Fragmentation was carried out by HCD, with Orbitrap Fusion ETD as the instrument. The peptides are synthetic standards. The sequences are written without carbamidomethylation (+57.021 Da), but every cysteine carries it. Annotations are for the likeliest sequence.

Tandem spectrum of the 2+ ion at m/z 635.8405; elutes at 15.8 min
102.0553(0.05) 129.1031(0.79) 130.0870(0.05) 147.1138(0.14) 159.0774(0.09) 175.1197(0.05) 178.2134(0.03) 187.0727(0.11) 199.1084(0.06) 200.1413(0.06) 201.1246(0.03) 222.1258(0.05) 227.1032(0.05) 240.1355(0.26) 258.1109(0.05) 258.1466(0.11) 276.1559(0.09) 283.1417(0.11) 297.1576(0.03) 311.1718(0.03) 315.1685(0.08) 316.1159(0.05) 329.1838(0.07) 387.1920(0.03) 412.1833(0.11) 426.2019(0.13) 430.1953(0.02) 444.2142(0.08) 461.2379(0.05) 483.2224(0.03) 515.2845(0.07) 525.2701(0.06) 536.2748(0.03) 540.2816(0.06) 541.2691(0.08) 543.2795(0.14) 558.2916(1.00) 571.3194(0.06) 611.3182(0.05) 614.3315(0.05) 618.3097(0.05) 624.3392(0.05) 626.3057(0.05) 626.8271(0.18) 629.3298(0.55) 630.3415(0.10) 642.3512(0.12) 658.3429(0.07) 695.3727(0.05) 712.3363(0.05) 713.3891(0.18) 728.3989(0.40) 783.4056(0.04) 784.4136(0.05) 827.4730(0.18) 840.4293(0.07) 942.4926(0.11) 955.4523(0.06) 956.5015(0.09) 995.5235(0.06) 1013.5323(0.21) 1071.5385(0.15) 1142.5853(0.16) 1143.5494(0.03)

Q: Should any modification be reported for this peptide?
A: The answer is no.

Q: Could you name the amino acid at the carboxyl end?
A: The residue is lysine (K).

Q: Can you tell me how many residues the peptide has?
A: A total of 12 residues.

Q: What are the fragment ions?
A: 147.11 y1 +K, 276.16 y2 +E, 461.24 y4 +GQ, 558.29 y5 +P, 629.33 y6 +A, 728.40 y7 +V, 827.47 y8 +V, 956.50 y9 +E, 1071.54 y10 +D, 536.27 y10++, 1142.59 y11 +A, 200.14 b2 +KA, 315.17 b3 +D, 444.21 b4 +E, 543.28 b5 +V, 642.35 b6 +V, 713.39 b7 +A, 995.52 b10 +PGQ, 129.10 y1-H2O, 130.09 y1-NH3, 258.15 y2-H2O, 387.19 y3-NH3, 540.28 y5-H2O, 541.27 y5-NH3, 611.32 y6-H2O, 297.16 b3-H2O, 426.20 b4-H2O, 525.27 b5-H2O, 624.34 b6-H2O, 695.37 b7-H2O, 515.28 a5, 626.83 prec-H2O++, 159.08 internal-AD-CO, 187.07 internal-AD, 258.11 internal-QE, 283.14 internal-PGQ, 316.12 internal-ADE, 412.18 internal-PGQE, 102.06 immonium E, 630.34 y6 13C

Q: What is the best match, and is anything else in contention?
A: KADEVVAPGQEK 99%

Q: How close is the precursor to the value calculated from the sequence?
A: That is an error of +7.8 ppm, since the calculated m/z is 635.8355.

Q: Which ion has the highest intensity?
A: The signal at m/z 558.2916 corresponds to y5, namely the last 5 residues (PGQEK), charge 1+.